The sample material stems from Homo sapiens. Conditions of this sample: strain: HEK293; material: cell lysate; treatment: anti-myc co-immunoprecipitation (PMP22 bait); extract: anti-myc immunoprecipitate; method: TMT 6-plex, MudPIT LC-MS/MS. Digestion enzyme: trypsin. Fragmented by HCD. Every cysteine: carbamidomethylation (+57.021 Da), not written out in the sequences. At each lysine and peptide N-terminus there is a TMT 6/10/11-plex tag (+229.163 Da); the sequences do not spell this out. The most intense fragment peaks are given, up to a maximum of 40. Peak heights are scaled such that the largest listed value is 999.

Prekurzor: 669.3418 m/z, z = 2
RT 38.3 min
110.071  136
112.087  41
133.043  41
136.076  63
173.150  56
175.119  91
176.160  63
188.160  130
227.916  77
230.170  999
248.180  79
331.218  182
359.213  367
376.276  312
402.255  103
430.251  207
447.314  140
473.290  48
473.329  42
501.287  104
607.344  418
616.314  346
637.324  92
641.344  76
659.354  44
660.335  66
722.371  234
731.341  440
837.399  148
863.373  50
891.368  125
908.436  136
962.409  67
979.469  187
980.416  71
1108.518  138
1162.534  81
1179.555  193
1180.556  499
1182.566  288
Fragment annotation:
230.170: cleaved tag
731.341: b5
607.344: y3
359.213: b1
616.314: b4
376.276: y1
722.371: y4
430.251: b2
979.469: y7
331.218: a1
837.399: y5
447.314: y2
908.436: y6
891.368: b6
501.287: b3
402.255: a2
962.409: b7
660.335: p-H2O(2+)
863.373: a6
473.290: a3
133.043: imm C(cam)
Call: EAADDCAK
ID confidence: 99%
Mods: only the fixed ones
Molecular formula: C49[13C]8H94N12[15N]2O20S
Calculated monoisotopic mass: 1336.6699 Da
Precursor error: -0.6 ppm
Explained intensity: 68%
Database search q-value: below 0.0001
From protein: Stalled ribosome sensor GCN1 (GCN1, Q92616)
Location: 1477-1484
Precursor neutral mass: 1336.669 Da